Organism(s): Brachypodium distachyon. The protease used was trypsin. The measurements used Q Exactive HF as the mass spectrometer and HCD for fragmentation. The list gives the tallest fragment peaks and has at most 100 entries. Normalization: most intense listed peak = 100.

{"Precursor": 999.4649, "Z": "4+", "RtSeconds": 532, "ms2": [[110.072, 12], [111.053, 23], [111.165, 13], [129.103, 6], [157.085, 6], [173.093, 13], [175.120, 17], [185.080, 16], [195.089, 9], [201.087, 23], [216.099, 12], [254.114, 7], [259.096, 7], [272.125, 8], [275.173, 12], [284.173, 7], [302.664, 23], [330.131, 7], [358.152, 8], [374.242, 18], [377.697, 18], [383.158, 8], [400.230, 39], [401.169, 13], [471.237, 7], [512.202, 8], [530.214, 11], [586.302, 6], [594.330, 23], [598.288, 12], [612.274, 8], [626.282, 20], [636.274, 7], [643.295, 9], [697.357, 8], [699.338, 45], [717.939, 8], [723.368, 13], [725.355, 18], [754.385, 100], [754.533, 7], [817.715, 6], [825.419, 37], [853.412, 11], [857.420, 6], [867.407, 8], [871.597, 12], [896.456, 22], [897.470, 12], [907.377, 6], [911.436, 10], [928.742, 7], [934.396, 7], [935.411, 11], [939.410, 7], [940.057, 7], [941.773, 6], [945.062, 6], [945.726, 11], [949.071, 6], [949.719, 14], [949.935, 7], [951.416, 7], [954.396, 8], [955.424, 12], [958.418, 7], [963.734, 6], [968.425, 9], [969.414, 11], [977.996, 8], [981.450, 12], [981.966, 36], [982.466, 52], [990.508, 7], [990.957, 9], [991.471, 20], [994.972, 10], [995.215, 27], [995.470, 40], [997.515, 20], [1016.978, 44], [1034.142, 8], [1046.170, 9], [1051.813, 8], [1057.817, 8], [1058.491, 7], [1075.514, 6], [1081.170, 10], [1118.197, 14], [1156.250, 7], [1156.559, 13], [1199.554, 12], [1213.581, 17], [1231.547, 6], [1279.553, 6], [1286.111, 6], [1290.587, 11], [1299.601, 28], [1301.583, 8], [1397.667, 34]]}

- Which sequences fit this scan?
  {"EAAEELSEGEKEKDTTSKPDSGAAHPSSETAAPAADQPR": 0.99}

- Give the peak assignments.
  - y7, 754.39
- b18²⁺+i, 982.47
- y14²⁺, 699.34
- y21²⁺, 1016.98
- precursor-NH3⁴⁺+i, 995.47
- y3, 400.23
- y8, 825.42
- b18²⁺, 981.97
- y14, 1397.67
- b25²⁺, 1299.60
- precursor-NH3⁴⁺, 995.22
- b2, 201.09
- y9, 896.46
- y10, 997.52
- y7²⁺, 377.70
- y12, 1213.58
- y1, 175.12
- y33³⁺, 1118.20
- b4, 401.17
- a2, 173.09
- y12-H2O²⁺, 598.29
- internal-SGA, 216.10
- imm(H), 110.07
- b5, 530.21
- b25-H2O²⁺, 1290.59
- b32³⁺, 1081.17
- precursor-H2O⁴⁺, 994.97
- b6, 643.30
- y31³⁺, 1046.17
- b3, 272.13
- y18²⁺, 867.41
- b5-H2O, 512.20
- b17³⁺, 612.27
- b4-H2O, 383.16
- internal-EE, 259.10
- b3-H2O, 254.11
- internal-AEE, 330.13
- y5, 586.30

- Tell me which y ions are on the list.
  y1, y3, y5, y7, y8, y9, y10, y12, y14, y18, y21, y31 and y33.

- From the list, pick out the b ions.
  b2, b3, b4, b5, b6, b17, b18, b25 and b32.

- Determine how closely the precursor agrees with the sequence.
  Referenced to the computed m/z of 999.4651, the error is -0.2 ppm.

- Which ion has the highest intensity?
  Ion y7 is the peak at m/z 754.385: the last 7 residues (PAADQPR), charge 1+.